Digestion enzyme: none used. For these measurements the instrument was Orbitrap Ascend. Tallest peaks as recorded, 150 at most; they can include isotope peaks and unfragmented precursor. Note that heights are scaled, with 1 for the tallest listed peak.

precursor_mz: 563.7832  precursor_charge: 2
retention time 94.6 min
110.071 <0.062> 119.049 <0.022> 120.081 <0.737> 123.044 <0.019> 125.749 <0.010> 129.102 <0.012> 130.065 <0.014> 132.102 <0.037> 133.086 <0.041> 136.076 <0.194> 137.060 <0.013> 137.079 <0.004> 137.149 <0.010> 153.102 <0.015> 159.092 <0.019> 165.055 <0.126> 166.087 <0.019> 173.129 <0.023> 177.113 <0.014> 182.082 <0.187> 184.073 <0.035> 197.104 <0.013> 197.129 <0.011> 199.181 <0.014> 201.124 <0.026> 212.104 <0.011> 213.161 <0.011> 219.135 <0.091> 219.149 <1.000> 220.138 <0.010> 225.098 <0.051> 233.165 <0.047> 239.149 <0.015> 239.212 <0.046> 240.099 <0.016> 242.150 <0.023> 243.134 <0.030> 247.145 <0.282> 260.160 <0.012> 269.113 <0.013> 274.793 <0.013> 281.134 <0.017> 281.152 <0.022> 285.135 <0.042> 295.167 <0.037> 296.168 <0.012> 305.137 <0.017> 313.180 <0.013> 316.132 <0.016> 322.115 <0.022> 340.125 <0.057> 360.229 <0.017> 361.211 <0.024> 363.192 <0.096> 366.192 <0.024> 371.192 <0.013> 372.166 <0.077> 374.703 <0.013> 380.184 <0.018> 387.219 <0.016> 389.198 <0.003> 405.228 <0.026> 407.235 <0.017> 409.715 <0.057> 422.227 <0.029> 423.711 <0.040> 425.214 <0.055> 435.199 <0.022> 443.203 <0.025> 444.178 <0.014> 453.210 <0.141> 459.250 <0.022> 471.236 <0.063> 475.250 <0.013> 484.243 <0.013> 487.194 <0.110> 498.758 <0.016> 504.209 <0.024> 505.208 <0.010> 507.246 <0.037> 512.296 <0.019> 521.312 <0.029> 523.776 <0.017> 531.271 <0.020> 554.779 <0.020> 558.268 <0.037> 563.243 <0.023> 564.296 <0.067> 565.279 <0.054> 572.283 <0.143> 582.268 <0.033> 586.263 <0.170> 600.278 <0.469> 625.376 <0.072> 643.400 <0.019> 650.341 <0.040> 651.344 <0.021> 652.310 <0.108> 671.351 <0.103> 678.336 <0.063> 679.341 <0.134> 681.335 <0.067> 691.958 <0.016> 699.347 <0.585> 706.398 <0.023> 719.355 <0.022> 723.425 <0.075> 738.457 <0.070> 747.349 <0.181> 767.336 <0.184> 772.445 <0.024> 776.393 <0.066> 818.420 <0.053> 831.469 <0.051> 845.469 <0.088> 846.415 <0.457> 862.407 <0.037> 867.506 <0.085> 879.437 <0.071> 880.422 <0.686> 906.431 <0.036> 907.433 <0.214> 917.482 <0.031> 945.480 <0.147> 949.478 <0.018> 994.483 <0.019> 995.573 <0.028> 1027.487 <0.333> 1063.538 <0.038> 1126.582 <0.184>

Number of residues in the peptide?
Its length is 9 residues.

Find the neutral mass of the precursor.
It is 1125.552 Da, since (m/z − 1.00728) × 2 gives that value.

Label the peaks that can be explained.
a2 (219.15), F immonium (120.08), y7 (880.42), b6 (699.35), b7 (846.42), y8 (1027.49), b2 (247.15), Y immonium (136.08), y1 (182.08), y6 (767.34), b8 (945.48), LDSH internal (453.21), DSHF internal (487.19), y5 (652.31), a6 (671.35), SHF internal (372.17), b6-H2O (681.34), SHFV internal (471.24), H immonium (110.07), DSH internal (340.13), a7 (818.42), SH internal (225.10), HF internal (285.14), b7^2 (423.71), y7-H2O (862.41), DSH-H2O internal (322.12), y2 (281.15), precursor-H2O^2 (554.78), b3 (360.23), SH-CO internal (197.10), Y immonium iso1 (137.08)

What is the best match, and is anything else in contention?
#1 VFLDSHFVY - almost certain

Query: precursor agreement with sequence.
Error in ppm: +2.1 (calculated m/z 563.7820).